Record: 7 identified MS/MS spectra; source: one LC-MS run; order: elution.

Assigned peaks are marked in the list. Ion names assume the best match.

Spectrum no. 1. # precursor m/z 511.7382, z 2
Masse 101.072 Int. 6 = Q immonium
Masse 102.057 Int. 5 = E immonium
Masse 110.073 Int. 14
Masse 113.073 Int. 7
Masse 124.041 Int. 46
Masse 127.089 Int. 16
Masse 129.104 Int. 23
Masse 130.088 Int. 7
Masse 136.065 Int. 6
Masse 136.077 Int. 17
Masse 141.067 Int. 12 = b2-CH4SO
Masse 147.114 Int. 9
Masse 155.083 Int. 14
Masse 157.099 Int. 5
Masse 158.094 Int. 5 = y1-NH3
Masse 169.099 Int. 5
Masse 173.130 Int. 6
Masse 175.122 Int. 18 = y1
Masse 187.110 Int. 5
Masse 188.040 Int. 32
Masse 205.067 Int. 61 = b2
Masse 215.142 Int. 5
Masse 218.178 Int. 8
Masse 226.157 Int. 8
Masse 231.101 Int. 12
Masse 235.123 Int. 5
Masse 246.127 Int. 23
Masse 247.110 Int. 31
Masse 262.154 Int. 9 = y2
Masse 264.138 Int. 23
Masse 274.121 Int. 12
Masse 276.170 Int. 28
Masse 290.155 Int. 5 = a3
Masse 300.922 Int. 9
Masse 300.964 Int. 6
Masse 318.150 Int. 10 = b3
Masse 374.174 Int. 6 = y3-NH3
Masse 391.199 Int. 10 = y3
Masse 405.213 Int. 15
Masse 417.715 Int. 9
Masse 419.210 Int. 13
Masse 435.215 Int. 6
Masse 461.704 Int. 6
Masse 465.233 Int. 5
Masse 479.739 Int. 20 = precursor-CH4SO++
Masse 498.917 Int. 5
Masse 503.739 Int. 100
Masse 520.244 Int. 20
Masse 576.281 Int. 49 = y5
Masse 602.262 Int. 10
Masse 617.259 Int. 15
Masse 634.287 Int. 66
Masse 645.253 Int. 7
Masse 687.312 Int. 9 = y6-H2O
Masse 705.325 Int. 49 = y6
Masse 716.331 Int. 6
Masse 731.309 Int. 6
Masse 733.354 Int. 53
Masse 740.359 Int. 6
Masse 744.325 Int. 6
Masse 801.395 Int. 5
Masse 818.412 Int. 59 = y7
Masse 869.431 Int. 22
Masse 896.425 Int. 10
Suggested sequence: GM(ox)IEGQESR
Match probability: 99%
Formula: C39H67N13O17S | Theoretical neutral mass: 1021.4499 Da | Precursor mass error: +11.7 ppm

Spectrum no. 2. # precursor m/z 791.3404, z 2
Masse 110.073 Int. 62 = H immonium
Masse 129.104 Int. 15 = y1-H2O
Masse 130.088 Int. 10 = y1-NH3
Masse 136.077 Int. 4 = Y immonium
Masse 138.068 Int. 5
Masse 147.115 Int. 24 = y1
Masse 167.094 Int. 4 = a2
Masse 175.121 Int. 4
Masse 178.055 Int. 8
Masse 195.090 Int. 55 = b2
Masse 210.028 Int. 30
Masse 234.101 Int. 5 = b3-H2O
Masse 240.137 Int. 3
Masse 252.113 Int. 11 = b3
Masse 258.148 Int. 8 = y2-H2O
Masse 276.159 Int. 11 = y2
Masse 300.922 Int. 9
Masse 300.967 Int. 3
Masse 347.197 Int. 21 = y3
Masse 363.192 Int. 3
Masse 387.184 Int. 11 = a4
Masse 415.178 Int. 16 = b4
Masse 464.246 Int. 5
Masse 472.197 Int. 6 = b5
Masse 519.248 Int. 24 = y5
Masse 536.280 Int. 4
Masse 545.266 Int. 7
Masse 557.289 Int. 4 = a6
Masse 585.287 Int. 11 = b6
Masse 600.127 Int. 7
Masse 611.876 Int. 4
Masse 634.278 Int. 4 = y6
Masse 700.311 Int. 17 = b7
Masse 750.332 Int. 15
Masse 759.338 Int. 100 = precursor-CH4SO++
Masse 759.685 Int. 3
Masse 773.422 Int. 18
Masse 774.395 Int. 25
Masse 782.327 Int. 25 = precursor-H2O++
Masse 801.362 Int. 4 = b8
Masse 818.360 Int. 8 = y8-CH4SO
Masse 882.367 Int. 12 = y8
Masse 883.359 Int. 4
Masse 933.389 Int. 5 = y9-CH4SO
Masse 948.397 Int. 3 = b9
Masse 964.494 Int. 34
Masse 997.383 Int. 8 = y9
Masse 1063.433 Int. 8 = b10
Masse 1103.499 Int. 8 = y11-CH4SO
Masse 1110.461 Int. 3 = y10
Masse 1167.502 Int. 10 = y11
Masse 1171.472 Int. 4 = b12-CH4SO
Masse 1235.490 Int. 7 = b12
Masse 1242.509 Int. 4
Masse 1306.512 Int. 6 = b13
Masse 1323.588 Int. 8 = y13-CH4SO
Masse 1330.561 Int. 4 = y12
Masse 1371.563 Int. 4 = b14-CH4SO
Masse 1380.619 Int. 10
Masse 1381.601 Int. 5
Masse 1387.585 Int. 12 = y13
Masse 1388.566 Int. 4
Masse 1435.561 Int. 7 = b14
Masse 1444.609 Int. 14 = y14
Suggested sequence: HGGYGLDTM(ox)DGDAEK
Match probability: 99%
Formula: C64H96N18O27S | Theoretical neutral mass: 1580.6413 Da | Precursor mass error: +15.8 ppm

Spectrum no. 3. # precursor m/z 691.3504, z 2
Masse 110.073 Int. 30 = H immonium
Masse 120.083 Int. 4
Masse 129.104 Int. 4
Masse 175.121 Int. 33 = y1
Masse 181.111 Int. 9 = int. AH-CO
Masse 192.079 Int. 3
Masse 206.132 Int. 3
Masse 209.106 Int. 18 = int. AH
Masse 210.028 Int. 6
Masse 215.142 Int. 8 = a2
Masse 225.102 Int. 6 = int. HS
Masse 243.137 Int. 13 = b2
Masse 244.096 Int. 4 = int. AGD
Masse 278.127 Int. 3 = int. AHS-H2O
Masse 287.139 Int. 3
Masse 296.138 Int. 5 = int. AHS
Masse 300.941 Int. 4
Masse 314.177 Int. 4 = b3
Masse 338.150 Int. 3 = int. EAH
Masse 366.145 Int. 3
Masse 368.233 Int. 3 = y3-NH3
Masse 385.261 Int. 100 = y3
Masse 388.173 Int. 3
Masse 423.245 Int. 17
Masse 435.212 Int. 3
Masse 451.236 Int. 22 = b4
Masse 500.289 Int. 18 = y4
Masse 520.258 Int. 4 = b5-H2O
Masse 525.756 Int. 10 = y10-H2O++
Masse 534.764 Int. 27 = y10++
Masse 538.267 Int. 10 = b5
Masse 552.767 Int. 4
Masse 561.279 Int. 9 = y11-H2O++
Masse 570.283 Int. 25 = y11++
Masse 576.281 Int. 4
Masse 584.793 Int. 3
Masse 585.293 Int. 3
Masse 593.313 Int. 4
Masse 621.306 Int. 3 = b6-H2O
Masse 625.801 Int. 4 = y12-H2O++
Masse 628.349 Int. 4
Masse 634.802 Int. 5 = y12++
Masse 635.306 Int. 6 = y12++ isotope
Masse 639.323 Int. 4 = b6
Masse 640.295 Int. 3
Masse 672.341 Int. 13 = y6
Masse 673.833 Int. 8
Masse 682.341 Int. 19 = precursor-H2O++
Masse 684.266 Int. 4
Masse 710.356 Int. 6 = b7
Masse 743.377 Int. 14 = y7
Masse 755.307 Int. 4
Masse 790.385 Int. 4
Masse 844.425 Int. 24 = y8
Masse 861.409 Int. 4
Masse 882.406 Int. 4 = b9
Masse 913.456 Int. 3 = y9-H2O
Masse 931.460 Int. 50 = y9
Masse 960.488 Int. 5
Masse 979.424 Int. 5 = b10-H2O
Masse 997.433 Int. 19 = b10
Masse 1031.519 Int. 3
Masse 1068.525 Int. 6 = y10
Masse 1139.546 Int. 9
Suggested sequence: LEAHSTAGDDPLR
Match probability: 99%
Formula: C57H92N18O22 | Theoretical neutral mass: 1380.6634 Da | Precursor mass error: +16.6 ppm

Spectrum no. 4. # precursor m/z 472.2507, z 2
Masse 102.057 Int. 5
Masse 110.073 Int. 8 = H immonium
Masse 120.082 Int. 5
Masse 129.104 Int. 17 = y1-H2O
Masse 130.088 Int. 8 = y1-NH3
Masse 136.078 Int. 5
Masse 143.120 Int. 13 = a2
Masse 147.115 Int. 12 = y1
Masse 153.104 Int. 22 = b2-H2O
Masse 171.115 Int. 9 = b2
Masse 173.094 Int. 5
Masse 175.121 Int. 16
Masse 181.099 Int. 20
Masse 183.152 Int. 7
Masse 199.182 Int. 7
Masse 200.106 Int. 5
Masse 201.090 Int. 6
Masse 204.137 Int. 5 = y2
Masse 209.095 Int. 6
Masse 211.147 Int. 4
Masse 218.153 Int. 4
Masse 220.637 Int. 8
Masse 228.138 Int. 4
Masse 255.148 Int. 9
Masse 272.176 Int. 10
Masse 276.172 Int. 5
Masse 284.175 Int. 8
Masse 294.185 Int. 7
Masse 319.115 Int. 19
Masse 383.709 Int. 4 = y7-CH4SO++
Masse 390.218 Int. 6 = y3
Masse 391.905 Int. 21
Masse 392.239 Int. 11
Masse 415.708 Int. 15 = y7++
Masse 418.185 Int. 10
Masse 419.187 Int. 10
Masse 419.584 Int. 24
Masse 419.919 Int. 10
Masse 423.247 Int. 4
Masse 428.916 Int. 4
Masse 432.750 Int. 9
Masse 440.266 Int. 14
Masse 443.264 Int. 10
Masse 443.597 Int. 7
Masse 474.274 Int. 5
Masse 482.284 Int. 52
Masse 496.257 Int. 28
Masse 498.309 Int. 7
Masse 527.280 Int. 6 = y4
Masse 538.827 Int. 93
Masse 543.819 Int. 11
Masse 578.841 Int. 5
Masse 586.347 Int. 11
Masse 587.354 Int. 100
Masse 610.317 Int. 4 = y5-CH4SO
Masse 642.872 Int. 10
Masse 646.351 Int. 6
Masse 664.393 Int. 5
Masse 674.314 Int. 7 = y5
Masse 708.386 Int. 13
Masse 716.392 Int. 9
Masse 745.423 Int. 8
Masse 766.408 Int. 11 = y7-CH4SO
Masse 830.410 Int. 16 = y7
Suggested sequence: IGVM(ox)HWGK
Match probability: 99%
Formula: C43H66N12O10S | Theoretical neutral mass: 942.4746 Da | Precursor mass error: +13.0 ppm

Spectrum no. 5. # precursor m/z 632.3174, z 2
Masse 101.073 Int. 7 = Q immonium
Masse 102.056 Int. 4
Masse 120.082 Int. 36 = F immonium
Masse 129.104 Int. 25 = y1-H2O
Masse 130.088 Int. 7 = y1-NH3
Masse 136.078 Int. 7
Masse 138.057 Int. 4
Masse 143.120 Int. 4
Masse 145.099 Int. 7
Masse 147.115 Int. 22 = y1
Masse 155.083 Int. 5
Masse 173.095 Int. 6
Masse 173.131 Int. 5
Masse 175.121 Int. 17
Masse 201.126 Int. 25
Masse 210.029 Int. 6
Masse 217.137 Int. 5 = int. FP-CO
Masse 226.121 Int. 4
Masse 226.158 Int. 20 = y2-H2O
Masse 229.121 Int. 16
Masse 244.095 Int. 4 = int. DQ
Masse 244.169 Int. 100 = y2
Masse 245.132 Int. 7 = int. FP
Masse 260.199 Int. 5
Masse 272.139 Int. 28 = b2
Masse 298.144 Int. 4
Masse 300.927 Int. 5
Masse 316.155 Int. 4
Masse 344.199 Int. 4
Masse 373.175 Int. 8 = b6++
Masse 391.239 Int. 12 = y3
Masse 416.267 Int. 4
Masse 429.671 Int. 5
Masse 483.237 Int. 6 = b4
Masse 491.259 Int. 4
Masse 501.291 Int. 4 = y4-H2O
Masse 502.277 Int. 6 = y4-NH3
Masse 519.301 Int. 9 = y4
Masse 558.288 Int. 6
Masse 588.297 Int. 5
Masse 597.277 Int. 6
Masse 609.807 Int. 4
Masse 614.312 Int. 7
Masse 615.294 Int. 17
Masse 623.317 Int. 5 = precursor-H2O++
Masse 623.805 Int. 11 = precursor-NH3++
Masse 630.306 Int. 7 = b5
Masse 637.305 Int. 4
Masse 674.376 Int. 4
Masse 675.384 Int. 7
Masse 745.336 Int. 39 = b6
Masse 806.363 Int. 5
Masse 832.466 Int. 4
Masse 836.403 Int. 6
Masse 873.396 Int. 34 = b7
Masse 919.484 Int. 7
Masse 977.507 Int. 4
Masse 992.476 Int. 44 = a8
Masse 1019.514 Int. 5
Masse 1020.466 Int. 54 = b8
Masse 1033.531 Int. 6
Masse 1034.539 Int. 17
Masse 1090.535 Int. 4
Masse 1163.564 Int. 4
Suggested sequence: RDPNFDQFPK
Match probability: 99%
Formula: C57H82N16O17 | Theoretical neutral mass: 1262.6044 Da | Precursor mass error: +12.5 ppm

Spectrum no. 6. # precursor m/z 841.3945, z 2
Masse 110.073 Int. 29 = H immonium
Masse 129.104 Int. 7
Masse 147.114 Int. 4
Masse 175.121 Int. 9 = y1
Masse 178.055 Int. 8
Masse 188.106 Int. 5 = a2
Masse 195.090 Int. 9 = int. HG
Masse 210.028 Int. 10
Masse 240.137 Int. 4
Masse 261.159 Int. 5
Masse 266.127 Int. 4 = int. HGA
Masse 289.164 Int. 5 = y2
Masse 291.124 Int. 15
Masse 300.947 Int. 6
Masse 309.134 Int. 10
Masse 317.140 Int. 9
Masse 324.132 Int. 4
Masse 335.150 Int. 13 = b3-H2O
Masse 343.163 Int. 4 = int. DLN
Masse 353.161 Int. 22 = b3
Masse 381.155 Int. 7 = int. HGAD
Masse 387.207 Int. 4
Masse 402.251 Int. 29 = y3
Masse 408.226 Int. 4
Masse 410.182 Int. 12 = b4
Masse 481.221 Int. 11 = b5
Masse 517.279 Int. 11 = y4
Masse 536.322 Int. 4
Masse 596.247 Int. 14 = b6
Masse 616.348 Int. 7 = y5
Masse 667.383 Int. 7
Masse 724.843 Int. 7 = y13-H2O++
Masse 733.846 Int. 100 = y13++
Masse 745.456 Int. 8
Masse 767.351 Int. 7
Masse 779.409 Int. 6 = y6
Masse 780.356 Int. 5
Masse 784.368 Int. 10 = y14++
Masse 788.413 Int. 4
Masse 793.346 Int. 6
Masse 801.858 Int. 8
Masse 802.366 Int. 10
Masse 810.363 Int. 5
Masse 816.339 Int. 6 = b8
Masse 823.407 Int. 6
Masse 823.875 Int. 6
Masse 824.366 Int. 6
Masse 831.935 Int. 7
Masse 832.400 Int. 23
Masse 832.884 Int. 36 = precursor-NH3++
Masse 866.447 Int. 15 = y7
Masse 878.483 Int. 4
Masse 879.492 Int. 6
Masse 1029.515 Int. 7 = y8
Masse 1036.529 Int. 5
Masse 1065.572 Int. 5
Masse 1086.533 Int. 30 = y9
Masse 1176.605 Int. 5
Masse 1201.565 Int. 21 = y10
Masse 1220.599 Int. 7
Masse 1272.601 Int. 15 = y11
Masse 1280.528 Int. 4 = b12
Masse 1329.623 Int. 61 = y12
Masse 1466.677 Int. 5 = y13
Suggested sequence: NTHGADGYSYVDLNR
Match probability: 99%
Formula: C71H104N22O26 | Theoretical neutral mass: 1680.7492 Da | Precursor mass error: +15.0 ppm

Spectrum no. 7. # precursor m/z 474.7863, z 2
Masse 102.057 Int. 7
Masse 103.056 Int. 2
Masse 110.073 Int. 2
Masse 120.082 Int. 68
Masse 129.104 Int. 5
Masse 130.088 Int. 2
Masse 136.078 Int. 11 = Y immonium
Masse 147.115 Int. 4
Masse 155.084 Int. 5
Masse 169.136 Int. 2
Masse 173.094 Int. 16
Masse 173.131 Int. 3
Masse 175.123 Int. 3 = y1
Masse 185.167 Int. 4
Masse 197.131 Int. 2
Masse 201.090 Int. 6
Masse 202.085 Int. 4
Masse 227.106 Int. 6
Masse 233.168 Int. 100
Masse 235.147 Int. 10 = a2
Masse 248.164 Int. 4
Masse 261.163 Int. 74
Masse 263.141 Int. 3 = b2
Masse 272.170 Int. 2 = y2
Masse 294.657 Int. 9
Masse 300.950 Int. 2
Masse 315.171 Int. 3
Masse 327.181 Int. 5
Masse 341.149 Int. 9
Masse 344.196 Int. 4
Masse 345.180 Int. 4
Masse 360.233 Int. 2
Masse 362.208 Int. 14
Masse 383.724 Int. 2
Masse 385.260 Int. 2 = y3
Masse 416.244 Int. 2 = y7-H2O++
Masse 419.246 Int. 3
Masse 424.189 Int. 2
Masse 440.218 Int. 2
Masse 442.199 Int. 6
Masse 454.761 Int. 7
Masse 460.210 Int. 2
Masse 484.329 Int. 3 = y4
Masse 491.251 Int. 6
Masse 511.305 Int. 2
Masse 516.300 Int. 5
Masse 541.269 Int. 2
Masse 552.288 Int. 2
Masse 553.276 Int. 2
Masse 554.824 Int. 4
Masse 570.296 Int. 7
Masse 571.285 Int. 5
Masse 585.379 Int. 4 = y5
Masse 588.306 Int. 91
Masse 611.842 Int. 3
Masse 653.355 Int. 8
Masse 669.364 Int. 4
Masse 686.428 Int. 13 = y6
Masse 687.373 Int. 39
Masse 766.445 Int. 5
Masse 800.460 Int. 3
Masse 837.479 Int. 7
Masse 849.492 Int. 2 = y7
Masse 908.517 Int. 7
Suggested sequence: VYTTVIPR
Match probability: 90%
Formula: C44H73N11O12 | Theoretical neutral mass: 947.5440 Da | Precursor mass error: +14.8 ppm
Another precursor seems to contribute: FLVPENTK (2+), giving 147.115 = y1, 248.164 = y2, 261.163 = b2, 360.233 = b3, 362.208 = y3, 491.251 = y4, 588.306 = y5, 687.373 = y6, 800.460 = y7

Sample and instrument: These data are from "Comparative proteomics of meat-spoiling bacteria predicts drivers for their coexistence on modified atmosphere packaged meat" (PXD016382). Cleavage enzyme: trypsin. How were the spectra acquired? On Q Exactive HF-X, using HCD.